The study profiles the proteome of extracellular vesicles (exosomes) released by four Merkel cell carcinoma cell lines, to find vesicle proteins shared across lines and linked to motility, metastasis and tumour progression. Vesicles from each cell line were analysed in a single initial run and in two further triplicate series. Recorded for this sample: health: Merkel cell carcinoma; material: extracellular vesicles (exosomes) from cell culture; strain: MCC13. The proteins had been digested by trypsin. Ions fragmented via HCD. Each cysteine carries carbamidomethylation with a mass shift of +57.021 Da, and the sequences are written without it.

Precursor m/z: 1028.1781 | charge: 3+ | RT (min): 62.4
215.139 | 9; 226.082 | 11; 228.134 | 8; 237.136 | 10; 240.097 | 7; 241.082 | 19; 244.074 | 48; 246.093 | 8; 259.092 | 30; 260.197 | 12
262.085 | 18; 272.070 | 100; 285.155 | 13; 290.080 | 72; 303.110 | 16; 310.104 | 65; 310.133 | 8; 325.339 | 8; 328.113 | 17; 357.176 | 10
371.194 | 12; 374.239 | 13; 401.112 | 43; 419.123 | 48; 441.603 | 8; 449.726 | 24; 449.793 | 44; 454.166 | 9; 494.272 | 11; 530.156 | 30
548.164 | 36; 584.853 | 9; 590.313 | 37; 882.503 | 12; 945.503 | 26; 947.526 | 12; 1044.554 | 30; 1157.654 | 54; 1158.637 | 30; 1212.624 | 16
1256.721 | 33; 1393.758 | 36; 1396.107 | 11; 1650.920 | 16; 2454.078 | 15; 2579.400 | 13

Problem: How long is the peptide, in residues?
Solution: 27 residues.

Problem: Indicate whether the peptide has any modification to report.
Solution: Yes, the peptide is modified: acetylation on the N-terminus.

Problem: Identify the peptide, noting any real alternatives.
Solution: (ac)-SCEELGNMVQELSGLHVLVNQLSENLK
Confidence in the match: confident, 99%

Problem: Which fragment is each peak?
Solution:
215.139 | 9 unassigned; 226.082 | 11 unassigned; 228.134 | 8 internal-VQ; 237.136 | 10 internal-HV; 240.097 | 7 unassigned; 241.082 | 19 internal-EE-H2O; 244.074 | 48 unassigned; 246.093 | 8 internal-NM; 259.092 | 30 internal-EE; 260.197 | 12 y2
262.085 | 18 a2; 272.070 | 100 b2-H2O; 285.155 | 13 internal-LGN; 290.080 | 72 b2; 303.110 | 16 internal-GNM; 310.104 | 65 unassigned; 310.133 | 8 unassigned; 325.339 | 8 unassigned; 328.113 | 17 unassigned; 357.176 | 10 internal-VQE
371.194 | 12 internal-QEL; 374.239 | 13 y3; 401.112 | 43 b3-H2O; 419.123 | 48 b3; 441.603 | 8 unassigned; 449.726 | 24 unassigned; 449.793 | 44 unassigned; 454.166 | 9 unassigned; 494.272 | 11 unassigned; 530.156 | 30 b4-H2O
548.164 | 36 b4; 584.853 | 9 unassigned; 590.313 | 37 y5; 882.503 | 12 y16^2; 945.503 | 26 y8; 947.526 | 12 unassigned; 1044.554 | 30 unassigned; 1157.654 | 54 y10; 1158.637 | 30 unassigned; 1212.624 | 16 unassigned
1256.721 | 33 y11; 1393.758 | 36 unassigned; 1396.107 | 11 unassigned; 1650.920 | 16 y15; 2454.078 | 15 unassigned; 2579.400 | 13 unassigned